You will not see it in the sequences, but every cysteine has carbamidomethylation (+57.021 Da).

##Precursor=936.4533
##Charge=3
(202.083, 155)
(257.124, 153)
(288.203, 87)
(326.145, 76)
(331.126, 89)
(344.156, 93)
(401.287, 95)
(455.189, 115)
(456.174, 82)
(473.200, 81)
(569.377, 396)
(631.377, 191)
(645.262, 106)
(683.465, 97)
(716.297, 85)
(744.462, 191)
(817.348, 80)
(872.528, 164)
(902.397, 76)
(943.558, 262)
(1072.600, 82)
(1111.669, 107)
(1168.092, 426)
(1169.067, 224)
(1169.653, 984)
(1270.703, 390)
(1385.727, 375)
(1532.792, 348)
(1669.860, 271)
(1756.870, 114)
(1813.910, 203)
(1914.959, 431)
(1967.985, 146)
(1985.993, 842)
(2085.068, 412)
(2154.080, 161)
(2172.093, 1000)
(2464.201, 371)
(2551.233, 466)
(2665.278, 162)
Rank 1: AANSEYSVATGSHFDTPEAQLTELIR
Certainty: 0.99
Alternatives: none
Modifications: none
Molecular formula: C121H187N33O44
Theoretical neutral mass: 2806.3410 Da
Precursor mass error: -1.0 ppm
Explained intensity: 87%
Protein match: Galactokinase (BJF96_g7700, A0AA44WGI7)
Protein positions: 319-344
Organism: Verticillium dahliae
Order not fixed by the main ion series: G11-S12, T22-E23, I25-R26
Assignments: 202.083 = int NS | 257.124 = b3 | 288.203 = y2 | 326.145 = b4-H2O | 331.126 = int NSE | 344.156 = b4 | 401.287 = y3 | 455.189 = b5-H2O | 456.174 = b5-NH3 | 473.200 = b5 | 631.377 = y5 | 744.462 = y6 | 872.528 = y7 | 943.558 = y8 | 1072.600 = y9 | 1168.092 = y21++ | 1169.653 = y10 | 1270.703 = y11 | 1385.727 = y12 | 1532.792 = y13 | 1669.860 = y14 | 1813.910 = y16 | 1914.959 = y17 | 1967.985 = y18-H2O | 1985.993 = y18 | 2085.068 = y19 | 2154.080 = y20-H2O | 2172.093 = y20 | 2464.201 = y22 | 2551.233 = y23 | 2665.278 = y24

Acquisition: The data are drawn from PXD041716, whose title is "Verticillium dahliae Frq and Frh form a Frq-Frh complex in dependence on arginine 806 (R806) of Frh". Organism: Verticillium dahliae JR2. Experimental condition: strain: JR2; material: mycelium; medium: simulated xylem medium; time: 2 days; extract: GFP pull-down eluate. Protease: trypsin. Spectrometer: Q Exactive HF. Note that fragments of known charge are reported as if singly charged.